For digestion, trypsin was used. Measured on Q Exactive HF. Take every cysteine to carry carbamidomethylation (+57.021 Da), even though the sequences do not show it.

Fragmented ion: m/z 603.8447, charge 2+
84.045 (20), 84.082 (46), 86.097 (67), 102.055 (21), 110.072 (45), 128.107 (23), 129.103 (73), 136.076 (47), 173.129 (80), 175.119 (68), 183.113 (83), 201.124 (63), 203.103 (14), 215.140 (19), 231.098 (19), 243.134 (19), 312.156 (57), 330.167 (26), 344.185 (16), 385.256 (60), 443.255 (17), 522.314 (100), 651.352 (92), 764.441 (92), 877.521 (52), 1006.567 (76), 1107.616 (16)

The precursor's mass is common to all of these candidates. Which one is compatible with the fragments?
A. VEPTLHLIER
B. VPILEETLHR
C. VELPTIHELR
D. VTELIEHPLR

VTELIEHPLR (D). Number of matched b and y ions: 2 for A, 2 for B, 2 for C and 11 for D.

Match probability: 99%
Peak annotations:
522.314: y4+
764.441: y6+
651.352: y5+
183.113: b2-H2O+
173.129: a2+
1006.567: y8+
175.119: y1+
86.097: immonium L/I
201.124: b2+
385.256: y3+
312.156: b3-H2O+
877.521: y7+
110.072: immonium H
330.167: b3+
102.055: immonium E
84.045: immonium E-H2O
231.098: TE internal
215.140: EL-CO internal
243.134: EL internal
443.255: b4+
344.185: TEL internal
1107.616: y9+
203.103: TE-CO internal